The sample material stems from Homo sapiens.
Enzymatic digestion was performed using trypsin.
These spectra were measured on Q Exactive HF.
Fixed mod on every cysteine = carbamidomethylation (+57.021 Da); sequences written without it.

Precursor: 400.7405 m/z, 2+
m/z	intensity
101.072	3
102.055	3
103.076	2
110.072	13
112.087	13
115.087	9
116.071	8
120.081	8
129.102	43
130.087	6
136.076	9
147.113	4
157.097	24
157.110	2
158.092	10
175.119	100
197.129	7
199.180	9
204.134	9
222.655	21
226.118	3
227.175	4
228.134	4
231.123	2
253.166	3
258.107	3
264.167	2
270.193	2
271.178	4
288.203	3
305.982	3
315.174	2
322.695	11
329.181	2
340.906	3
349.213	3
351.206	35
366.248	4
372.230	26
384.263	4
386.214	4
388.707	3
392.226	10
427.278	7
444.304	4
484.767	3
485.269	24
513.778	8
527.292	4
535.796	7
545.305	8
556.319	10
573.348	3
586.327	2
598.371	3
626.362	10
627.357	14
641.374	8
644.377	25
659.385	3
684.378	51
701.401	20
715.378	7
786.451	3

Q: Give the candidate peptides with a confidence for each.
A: VGAELRR [0.95]

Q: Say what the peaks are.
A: y1 at 175.119; y6-NH3 at 684.378; a2 at 129.102; y6++ at 351.206; b2 at 157.097; y6 at 701.401; y5-NH3 at 627.357; R-NH3 immonium at 112.087; y5++ at 322.695; y1-NH3 at 158.092; y4-NH3 at 556.319; b6 at 626.362; precursor-NH3++ at 392.226; y3-NH3 at 427.278; y3 at 444.304; b3 at 228.134; a6 at 598.371; y4 at 573.348; E immonium at 102.055; internal GAE at 258.107; internal LR at 270.193; y1-H2O at 157.110

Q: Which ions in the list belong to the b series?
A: b2, b3 and b6.

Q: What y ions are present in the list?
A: y1, y3, y4, y5 and y6.